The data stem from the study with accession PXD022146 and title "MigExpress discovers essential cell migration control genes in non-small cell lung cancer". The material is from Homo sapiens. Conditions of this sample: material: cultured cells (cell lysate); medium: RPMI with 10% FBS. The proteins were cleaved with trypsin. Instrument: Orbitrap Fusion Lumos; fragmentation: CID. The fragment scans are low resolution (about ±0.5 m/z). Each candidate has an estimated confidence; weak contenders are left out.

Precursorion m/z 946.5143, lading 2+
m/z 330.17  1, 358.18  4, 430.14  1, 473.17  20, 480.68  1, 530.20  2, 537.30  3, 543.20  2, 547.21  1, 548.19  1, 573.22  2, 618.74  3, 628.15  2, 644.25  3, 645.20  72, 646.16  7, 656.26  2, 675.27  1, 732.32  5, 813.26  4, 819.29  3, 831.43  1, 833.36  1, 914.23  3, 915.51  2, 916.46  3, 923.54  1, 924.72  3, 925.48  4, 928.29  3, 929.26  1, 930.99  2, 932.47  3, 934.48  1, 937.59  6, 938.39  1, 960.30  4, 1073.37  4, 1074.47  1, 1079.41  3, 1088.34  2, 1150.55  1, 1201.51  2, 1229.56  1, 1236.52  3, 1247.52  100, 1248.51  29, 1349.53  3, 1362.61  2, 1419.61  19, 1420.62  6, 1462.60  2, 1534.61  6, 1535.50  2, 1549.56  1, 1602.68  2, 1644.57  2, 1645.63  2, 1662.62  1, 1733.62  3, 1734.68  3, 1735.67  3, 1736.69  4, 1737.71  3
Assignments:
- 358.18: b1
- 430.14: y4
- 473.17: b2
- 530.20: b3
- 543.20: y5
- 628.15: b4-NH3
- 645.20: b4
- 646.16: b4 13C
- 656.26: y6
- 813.26: b6
- 819.29: y7
- 932.47: y8
- 937.59: precursor-H2O 2+
- 960.30: b7
- 1073.37: b8
- 1074.47: b8 13C
- 1079.41: y9
- 1229.56: y11-H2O
- 1236.52: b9
- 1247.52: y11
- 1248.51: y11 13C
- 1349.53: b10
- 1419.61: y13
- 1420.62: y13 13C
- 1462.60: b11
- 1534.61: y14
- 1535.50: y14 13C
- 1602.68: b13-H2O
Ranking: {"(tmt)-QDGDPAFLYLLSAPR": "99%"}
PTMs: a TMT 6/10/11-plex tag on the N-terminus | Calculated mass: 1891.0043 Da | Cleavages seen: 10 of 14 | Source protein: Sharpin (SHARPIN, Q9H0F6) | Residues: 290-304